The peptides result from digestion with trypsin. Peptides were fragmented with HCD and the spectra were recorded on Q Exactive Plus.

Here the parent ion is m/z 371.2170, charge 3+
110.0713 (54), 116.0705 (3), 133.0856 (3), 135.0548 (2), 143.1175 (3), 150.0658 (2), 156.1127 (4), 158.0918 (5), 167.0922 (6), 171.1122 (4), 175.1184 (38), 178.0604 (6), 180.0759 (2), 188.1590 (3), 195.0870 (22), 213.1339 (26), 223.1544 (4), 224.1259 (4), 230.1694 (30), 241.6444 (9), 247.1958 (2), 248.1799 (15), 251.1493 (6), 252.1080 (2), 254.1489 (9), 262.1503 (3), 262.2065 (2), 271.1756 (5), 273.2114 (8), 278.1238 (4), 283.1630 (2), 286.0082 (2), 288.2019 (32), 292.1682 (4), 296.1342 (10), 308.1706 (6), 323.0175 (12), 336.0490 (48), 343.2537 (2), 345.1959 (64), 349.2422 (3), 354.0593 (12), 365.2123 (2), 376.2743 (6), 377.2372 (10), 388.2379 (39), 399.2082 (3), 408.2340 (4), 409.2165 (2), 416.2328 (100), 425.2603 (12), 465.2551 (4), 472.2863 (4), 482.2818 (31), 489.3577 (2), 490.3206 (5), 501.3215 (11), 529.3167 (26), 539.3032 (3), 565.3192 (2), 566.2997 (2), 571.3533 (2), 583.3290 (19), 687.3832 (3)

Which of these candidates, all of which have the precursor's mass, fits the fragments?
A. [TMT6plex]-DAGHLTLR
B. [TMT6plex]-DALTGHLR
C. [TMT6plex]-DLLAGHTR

Answer: B

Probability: 99%
Labelled peaks: imm H = 110.0713 | y1-NH3 = 158.0918 | int(GH-CO) = 167.0922 | y1 = 175.1184 | int(GH) = 195.0870 | y3++ = 213.1339 | int(HL-CO) = 223.1544 | cleaved tag = 230.1694 | y4++ = 241.6444 | int(HL) = 251.1493 | y2-NH3 = 271.1756 | int(TGH-H2O) = 278.1238 | y5-H2O++ = 283.1630 | y2 = 288.2019 | y5++ = 292.1682 | int(TGH) = 296.1342 | int(GHL) = 308.1706 | b1 = 345.1959 | precursor-H2O+++ = 365.2123 | a2 = 388.2379 | y3-NH3 = 408.2340 | int(LTGH) = 409.2165 | b2 = 416.2328 | y3 = 425.2603 | y4-NH3 = 465.2551 | y4 = 482.2818 | a3 = 501.3215 | b3 = 529.3167 | y5-H2O = 565.3192 | y5-NH3 = 566.2997 | y5 = 583.3290 | b5 = 687.3832